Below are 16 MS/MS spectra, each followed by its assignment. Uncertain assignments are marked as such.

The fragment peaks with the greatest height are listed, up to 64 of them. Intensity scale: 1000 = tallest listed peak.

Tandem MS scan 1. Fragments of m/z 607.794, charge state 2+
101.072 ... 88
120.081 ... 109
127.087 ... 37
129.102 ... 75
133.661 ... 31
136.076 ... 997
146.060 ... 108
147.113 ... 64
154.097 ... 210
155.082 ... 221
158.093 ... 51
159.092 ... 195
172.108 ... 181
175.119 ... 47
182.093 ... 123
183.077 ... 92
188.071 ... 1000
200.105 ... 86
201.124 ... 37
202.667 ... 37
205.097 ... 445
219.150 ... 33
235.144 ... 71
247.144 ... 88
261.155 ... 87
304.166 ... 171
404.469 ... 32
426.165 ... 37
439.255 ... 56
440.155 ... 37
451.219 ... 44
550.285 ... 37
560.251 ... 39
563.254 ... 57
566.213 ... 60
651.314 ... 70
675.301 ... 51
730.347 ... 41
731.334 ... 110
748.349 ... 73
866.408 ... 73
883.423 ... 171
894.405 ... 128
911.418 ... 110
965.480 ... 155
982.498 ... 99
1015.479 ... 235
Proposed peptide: no peptide assigned

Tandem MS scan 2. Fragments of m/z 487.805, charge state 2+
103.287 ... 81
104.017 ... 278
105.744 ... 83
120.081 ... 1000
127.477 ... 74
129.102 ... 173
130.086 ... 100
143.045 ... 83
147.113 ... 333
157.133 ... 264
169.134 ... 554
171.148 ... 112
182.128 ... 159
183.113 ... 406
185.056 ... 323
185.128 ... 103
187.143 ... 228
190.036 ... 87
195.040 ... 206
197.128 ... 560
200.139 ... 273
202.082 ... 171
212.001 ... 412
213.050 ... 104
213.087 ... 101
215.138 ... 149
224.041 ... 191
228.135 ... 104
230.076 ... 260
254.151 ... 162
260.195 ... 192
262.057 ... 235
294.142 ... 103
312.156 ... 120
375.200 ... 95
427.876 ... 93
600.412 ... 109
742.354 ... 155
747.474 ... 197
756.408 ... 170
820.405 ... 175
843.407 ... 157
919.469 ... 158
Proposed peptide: QVFINIIK, 15%; alternatively QVFINILK, 15%; alternatively QVFINLIK, 15%; alternatively something else, 55%
Ions assigned (first sequence): y1 +K 147.113 | y2 +I 260.195 | y5 +INI 600.412 | y6 +F 747.474 | b2 +QV 228.135 | b3 +F 375.200 | y1-18 129.102 | y1-17 130.086 | a2 200.139 | immonium F 120.081

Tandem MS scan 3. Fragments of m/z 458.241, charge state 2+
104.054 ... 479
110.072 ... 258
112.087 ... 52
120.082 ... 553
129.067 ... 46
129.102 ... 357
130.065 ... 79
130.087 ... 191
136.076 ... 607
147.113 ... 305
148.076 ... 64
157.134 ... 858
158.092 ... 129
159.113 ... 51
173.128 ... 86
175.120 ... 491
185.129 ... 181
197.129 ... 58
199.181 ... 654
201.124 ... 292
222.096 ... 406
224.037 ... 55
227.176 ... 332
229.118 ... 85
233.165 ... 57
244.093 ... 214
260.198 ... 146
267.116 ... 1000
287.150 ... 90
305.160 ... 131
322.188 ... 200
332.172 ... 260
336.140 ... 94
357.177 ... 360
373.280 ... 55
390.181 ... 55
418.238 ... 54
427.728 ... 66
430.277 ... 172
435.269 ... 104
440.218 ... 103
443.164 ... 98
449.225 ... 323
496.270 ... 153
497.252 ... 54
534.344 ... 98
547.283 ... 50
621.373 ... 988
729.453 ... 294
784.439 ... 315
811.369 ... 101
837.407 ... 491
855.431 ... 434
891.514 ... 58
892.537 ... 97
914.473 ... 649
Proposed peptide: MYSVLFR, 98%
Formula: C43H66N10O10S
Share of listed intensity explained: 37%
Residues the ladder does not order: none
Ions assigned: y1 +R 175.120 | y2 +F 322.188 | y3 +L 435.269 | y4 +V 534.344 | y5 +S 621.373 | y6 +Y 784.439 | y1-17 158.092 | y2-17 305.160 | a2 267.116 | immonium M 104.054 | immonium R-17 112.087 | immonium F 120.082 | immonium Y 136.076

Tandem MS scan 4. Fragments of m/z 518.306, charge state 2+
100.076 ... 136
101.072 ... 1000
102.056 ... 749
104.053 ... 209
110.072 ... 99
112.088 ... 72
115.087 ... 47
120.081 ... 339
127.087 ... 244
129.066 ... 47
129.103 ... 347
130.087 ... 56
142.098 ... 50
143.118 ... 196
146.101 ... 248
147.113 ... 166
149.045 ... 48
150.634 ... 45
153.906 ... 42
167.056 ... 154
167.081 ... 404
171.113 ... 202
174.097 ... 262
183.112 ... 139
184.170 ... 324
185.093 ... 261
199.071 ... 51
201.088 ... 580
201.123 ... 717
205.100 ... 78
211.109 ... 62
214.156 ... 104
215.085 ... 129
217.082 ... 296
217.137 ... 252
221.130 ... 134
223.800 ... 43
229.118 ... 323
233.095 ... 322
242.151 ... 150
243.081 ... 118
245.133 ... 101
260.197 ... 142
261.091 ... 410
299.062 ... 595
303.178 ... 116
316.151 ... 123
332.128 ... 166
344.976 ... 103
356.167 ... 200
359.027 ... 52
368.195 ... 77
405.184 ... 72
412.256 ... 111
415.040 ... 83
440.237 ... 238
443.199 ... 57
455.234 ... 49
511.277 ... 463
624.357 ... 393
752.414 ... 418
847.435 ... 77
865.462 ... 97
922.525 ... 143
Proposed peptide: IGIQLAHAGR, 98%
Formula: C45H78N16O12
Share of listed intensity explained: 26%
Residues the ladder does not order: A8-R10
Ions assigned: y3 +AGR 303.178 | y4 +H 440.237 | y5 +A 511.277 | y6 +L 624.357 | y7 +Q 752.414 | y9 +GI 922.525 | b2 +IG 171.113 | b4 +IQ 412.256 | y7-17(2+) 368.195 | a2 143.118 | immonium Q 101.072 | immonium H 110.072 | immonium R-17 112.088

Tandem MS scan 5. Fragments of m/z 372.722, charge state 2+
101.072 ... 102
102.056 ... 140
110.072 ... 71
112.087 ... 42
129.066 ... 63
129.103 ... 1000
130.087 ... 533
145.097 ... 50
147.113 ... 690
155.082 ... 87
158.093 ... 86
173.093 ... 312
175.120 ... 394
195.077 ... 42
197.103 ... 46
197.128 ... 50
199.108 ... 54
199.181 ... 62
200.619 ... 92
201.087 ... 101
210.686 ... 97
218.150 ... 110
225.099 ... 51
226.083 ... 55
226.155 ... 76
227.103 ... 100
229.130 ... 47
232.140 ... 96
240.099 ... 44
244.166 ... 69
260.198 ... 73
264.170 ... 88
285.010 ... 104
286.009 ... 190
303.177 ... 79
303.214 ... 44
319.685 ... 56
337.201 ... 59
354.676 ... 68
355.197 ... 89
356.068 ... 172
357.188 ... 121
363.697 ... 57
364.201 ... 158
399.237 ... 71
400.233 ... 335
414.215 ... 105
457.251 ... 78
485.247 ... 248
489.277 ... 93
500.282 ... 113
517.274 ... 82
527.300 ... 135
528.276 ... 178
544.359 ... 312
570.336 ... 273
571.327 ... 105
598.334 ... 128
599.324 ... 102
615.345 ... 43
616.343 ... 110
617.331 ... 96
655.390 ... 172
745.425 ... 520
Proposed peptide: no confident match

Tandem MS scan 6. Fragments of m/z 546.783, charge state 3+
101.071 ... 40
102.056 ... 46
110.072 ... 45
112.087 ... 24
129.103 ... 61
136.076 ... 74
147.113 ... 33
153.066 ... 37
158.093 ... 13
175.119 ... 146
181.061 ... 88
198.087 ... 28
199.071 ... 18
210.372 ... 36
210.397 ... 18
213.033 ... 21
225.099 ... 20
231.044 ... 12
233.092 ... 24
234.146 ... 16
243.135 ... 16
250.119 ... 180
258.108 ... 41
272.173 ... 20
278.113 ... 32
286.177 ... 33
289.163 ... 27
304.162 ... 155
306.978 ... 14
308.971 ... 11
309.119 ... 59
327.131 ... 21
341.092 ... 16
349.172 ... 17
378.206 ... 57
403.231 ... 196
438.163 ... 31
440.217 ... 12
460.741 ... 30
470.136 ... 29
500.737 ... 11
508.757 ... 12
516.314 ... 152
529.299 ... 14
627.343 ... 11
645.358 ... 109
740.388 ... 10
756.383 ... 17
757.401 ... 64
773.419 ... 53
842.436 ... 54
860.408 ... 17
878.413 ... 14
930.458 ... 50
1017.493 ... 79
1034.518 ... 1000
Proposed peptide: unknown

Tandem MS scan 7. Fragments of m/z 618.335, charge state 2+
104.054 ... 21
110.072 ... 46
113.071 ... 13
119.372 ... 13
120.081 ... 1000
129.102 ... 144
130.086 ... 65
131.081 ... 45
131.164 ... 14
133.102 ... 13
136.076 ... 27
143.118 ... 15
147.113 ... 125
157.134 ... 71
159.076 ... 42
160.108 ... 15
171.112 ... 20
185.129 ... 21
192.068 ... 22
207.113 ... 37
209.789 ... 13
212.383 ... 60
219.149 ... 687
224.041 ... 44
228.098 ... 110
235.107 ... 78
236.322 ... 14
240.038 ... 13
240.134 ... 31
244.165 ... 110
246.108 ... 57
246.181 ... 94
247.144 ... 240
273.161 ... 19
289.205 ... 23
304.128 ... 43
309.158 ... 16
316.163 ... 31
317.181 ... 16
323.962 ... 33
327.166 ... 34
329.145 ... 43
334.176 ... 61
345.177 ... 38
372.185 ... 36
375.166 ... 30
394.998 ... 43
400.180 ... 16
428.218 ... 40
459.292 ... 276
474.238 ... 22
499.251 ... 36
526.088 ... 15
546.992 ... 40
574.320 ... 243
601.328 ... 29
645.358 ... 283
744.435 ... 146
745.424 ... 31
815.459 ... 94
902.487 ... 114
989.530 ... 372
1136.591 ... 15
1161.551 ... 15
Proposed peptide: unassigned

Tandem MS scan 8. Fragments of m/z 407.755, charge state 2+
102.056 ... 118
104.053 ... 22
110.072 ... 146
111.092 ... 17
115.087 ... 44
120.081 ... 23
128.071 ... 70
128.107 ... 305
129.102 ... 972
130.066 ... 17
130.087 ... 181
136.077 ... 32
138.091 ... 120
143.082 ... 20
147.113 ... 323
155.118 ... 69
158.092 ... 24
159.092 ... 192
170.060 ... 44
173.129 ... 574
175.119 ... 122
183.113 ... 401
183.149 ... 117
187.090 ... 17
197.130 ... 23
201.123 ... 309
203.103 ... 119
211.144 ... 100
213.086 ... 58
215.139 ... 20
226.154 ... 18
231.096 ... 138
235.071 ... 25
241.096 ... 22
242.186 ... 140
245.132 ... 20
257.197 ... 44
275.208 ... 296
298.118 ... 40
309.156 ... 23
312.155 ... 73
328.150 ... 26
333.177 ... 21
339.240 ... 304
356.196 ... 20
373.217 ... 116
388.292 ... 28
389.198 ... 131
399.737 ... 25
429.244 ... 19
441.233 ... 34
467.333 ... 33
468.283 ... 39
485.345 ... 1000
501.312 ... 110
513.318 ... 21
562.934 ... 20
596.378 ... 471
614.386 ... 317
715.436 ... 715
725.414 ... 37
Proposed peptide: VTEPLKK, 98%
Formula: C37H67N9O11
Share of listed intensity explained: 78%
Residues the ladder does not order: none
Ions assigned: y1 +K 147.113 | y2 +K 275.208 | y3 +L 388.292 | y4 +P 485.345 | y5 +E 614.386 | y6 +T 715.436 | b2 +VT 201.123 | y1-18 129.102 | y1-17 130.087 | y2-18 257.197 | y4-18 467.333 | y5-18 596.378 | b2-18 183.113 | b3-18 312.155 | a2 173.129 | internal PL-28 183.149 | internal TE-28 203.103 | internal PL 211.144 | internal TE-18 213.086 | internal TE 231.096 | internal LK 242.186 | internal TEP 328.150 | internal PLK 339.240 | internal TEPL 441.233 | internal EPLK 468.283 | immonium E 102.056

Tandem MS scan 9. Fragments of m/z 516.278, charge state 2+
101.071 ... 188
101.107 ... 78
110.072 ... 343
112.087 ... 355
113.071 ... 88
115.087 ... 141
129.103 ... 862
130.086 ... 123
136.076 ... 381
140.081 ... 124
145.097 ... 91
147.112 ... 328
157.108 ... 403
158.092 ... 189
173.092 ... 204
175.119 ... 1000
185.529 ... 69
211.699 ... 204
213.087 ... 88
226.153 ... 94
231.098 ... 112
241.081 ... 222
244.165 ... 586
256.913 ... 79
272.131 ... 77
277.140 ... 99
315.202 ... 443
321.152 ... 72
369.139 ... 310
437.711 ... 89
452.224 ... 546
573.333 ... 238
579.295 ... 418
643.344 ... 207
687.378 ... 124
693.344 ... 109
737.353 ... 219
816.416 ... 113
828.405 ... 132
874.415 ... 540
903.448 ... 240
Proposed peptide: KSENPSITR, 90%
Formula: C42H74N14O16
Share of listed intensity explained: 32%
Residues the ladder does not order: P5-T8
Ions assigned: y1 +R 175.119 | y5 573.333 | y6 +N 687.378 | y7 +E 816.416 | y8 +S 903.448 | y8(2+) 452.224 | y1-18 157.108 | y1-17 158.092 | a1 101.107 | immonium R-17 112.087

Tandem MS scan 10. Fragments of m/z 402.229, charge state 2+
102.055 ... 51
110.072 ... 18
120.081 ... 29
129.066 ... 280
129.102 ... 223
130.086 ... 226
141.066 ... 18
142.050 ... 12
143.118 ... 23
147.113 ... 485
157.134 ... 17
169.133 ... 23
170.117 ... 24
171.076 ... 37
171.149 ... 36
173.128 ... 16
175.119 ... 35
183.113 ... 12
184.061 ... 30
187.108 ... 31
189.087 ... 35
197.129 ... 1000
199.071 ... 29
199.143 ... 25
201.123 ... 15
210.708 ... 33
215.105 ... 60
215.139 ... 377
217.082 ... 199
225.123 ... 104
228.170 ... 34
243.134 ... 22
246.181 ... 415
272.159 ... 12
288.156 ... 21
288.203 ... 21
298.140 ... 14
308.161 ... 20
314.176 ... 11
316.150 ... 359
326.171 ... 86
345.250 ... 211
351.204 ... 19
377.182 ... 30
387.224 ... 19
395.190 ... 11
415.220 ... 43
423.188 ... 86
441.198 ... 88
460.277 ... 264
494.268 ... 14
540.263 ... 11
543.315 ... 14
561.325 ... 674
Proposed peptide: EITDVVK, 90%
Formula: C35H62N8O13
Share of listed intensity explained: 69%
Residues the ladder does not order: E1-I2
Ions assigned: y1 +K 147.113 | y2 +V 246.181 | y3 +V 345.250 | y4 +D 460.277 | y5 +T 561.325 | b2 +EI 243.134 | y1-18 129.102 | y1-17 130.086 | y2-18 228.170 | y5-18 543.315 | y5-18(2+) 272.159 | b2-18 225.123 | b3-18 326.171 | b4-18 441.198 | b5-18 540.263 | a1 102.055 | a2 215.139 | internal VV-28 171.149 | internal DV-28 187.108 | internal TD-28 189.087 | internal TD-18 199.071 | internal VV 199.143 | internal DV 215.105 | internal TD 217.082 | internal TDV-18 298.140 | internal TDV 316.150 | internal TDVV 415.220

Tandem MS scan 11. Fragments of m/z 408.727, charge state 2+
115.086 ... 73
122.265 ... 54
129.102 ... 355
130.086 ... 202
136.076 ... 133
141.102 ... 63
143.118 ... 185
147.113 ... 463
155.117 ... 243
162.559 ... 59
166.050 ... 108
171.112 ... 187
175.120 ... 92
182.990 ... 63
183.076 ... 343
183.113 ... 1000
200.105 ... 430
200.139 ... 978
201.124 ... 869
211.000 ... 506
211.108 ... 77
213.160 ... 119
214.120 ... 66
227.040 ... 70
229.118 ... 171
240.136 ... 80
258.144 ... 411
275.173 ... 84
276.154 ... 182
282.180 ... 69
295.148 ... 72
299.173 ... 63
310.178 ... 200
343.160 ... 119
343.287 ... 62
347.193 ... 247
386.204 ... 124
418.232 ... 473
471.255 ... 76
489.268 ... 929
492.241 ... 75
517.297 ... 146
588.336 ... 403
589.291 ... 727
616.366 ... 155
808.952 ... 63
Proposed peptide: EVVAAAEK, 98%
Formula: C35H61N9O13
Share of listed intensity explained: 48%
Residues the ladder does not order: E1-V2
Ions assigned: y1 +K 147.113 | y2 +E 276.154 | y3 +A 347.193 | y4 +A 418.232 | y5 +A 489.268 | y6 +V 588.336 | b2 +EV 229.118 | y1-18 129.102 | y1-17 130.086 | y2-18 258.144 | y5-18 471.255 | b2-18 211.108 | b3-18 310.178 | a2 201.124 | internal VA-28 143.118 | internal VA 171.112 | internal AAA 214.120 | internal AAAE 343.160

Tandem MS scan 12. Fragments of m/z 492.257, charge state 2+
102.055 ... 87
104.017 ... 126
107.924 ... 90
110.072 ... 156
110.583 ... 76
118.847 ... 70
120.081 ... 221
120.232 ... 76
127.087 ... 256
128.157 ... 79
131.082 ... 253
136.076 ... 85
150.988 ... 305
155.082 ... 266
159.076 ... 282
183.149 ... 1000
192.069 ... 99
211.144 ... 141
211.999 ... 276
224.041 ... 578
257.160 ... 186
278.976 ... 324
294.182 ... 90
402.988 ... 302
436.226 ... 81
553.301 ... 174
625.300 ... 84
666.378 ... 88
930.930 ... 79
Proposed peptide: TSEITASFK, 75%; alternatively something else, 25%
Ions assigned: y2 +FK 294.182 | y5 +TAS 553.301 | y6 +I 666.378 | immonium E 102.055 | immonium F 120.081

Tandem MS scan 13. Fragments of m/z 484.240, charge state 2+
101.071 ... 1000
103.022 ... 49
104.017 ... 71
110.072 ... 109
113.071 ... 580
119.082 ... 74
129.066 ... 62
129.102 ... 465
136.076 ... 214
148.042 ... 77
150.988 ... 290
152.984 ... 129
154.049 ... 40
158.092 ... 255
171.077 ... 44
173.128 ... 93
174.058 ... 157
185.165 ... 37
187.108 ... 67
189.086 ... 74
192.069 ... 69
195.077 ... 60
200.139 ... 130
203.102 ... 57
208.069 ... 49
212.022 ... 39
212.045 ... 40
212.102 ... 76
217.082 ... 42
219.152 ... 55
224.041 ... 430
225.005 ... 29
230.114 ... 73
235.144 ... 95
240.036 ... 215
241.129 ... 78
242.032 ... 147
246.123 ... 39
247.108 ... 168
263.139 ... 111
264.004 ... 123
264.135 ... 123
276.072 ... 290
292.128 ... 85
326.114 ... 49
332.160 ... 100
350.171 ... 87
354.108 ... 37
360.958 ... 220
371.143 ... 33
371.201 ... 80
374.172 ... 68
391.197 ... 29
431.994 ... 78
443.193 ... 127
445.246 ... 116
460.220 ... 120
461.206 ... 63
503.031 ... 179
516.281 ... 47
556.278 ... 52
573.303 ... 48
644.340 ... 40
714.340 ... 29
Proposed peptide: none found

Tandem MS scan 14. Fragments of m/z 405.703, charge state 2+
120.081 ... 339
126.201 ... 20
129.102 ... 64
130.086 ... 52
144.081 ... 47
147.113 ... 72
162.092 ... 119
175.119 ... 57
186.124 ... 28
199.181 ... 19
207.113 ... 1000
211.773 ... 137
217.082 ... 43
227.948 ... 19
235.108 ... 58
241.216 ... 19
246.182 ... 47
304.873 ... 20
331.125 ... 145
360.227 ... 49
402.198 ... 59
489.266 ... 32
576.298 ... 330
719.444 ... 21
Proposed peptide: SFSENVK, 90%
Formula: C35H55N9O13
Share of listed intensity explained: 80%
Residues the ladder does not order: S1-F2
Ions assigned: y1 +K 147.113 | y2 +V 246.182 | y3 +N 360.227 | y4 +E 489.266 | y5 +S 576.298 | b2 +SF 235.108 | y1-18 129.102 | y1-17 130.086 | a2 207.113 | internal SE 217.082 | internal SEN 331.125 | immonium F 120.081

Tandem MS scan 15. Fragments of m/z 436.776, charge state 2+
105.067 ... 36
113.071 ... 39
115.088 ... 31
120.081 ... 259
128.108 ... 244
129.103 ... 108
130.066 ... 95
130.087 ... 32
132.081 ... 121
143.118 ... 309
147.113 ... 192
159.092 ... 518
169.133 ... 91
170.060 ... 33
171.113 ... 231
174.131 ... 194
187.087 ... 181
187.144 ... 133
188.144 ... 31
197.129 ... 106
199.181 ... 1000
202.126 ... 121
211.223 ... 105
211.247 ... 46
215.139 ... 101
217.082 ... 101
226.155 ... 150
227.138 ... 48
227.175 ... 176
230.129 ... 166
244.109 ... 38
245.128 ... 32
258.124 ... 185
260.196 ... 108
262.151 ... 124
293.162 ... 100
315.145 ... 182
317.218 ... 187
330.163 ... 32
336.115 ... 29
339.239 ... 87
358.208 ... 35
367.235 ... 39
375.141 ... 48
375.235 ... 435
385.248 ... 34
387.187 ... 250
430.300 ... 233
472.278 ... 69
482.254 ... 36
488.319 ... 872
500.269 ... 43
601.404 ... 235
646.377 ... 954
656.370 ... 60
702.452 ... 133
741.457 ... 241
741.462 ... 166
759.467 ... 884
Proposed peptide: ILSELGIK, 90%
Formula: C40H73N9O12
Share of listed intensity explained: 40%
Residues the ladder does not order: S3-E4
Ions assigned: y1 +K 147.113 | y2 +I 260.196 | y3 +G 317.218 | y4 +L 430.300 | y6 +SE 646.377 | y7 +L 759.467 | b2 +IL 227.175 | y1-18 129.103 | y1-17 130.087 | y7-18 741.457 | a2 199.181 | internal SELG 387.187

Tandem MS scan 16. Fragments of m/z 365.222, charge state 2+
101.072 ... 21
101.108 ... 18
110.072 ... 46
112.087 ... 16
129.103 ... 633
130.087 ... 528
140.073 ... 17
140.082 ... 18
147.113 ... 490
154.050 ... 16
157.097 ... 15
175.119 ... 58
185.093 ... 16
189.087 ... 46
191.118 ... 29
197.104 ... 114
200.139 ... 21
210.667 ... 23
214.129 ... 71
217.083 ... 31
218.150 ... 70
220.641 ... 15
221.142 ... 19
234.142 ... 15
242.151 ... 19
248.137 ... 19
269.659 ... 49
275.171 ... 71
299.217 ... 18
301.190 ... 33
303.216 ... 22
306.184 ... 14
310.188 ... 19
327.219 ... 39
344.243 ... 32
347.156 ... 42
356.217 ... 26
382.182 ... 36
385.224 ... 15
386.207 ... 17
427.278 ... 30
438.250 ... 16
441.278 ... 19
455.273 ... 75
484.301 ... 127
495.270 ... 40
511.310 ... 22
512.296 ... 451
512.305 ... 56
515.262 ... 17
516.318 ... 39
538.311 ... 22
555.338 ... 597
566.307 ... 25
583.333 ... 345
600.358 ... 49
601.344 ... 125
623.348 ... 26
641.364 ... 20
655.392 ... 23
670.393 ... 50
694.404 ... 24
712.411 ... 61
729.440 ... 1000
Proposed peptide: GRLQGAK, 90%
Formula: C30H56N12O9
Share of listed intensity explained: 81%
Residues the ladder does not order: G1-R2, L3-Q4
Ions assigned: y1 +K 147.113 | y2 +A 218.150 | y3 +G 275.171 | y5 +LQ 516.318 | b2 +GR 214.129 | b4 +LQ 455.273 | b5 +G 512.296 | b6 +A 583.333 | y1-18 129.103 | y1-17 130.087 | y2-18 200.139 | y4-17 386.207 | y6-17 655.392 | b2-17 197.104 | b3-17 310.188 | b4-17 438.250 | b5-17 495.270 | b5-17(2+) 248.137 | b6-17 566.307 | a3 299.217 | a4 427.278 | a5 484.301 | a6 555.338 | precursor-18(2+) 356.217 | precursor 729.440 | internal LQ 242.151 | immonium Q 101.072 | immonium K 101.108 | immonium R-17 112.087

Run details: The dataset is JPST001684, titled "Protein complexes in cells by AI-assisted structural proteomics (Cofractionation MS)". Organism: Bacillus subtilis subsp. subtilis str. 168. Digestion was done with trypsin. MS/MS acquired on Q Exactive.